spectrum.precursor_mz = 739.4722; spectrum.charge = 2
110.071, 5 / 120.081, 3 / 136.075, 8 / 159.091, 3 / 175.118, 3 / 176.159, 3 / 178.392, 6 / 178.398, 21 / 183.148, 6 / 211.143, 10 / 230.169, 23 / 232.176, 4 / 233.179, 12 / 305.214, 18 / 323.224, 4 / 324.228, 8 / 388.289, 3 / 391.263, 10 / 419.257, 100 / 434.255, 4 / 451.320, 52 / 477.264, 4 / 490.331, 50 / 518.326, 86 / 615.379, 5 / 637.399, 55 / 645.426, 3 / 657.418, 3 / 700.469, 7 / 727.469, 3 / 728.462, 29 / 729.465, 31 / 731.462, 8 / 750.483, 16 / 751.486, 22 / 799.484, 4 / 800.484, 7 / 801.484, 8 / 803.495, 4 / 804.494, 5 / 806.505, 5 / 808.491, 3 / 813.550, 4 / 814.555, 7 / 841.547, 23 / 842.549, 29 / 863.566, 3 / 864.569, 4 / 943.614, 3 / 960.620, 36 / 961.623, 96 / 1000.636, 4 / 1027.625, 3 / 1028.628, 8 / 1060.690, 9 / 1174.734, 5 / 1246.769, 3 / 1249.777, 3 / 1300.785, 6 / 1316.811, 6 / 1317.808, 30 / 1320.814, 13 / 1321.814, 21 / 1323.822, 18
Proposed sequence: (tmtpro)-NVPLIWK(tmtpro), probability 0.99
Theoretical neutral mass: 1476.9314 Da
Precursor error: -1.0 ppm
Explained intensity: 52%
Bonds covered: 6 of 6
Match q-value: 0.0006
Protein match: Uncharacterized membrane protein YML131W (YML131W, Q03102)
Protein positions: 340-346
Taxon: Saccharomyces cerevisiae
Stretches of unproven order: none
Interpreted peaks: 159.09 imm(W) | 183.15 int. PL-CO | 211.14 int. PL | 305.21 whole tag | 324.23 int. PLI | 391.26 a1 | 419.26 b1 | 451.32 y1 | 490.33 a2 | 518.33 b2 | 615.38 b3 | 637.40 y2 | 700.47 a4 | 728.46 b4 | 750.48 y3 | 813.55 a5 | 841.55 b5 | 863.57 y4 | 960.62 y5 | 1027.63 b6

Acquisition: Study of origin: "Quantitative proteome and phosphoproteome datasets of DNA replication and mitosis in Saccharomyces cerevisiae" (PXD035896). Source species: Saccharomyces cerevisiae. Recorded for this sample: strain: W303; material: cells; genotype: wild type; medium: YEPD (yeast extract, peptone, glucose); method: TMT isobaric labelling. Protease for the digest: trypsin. The data were collected using HCD fragmentation.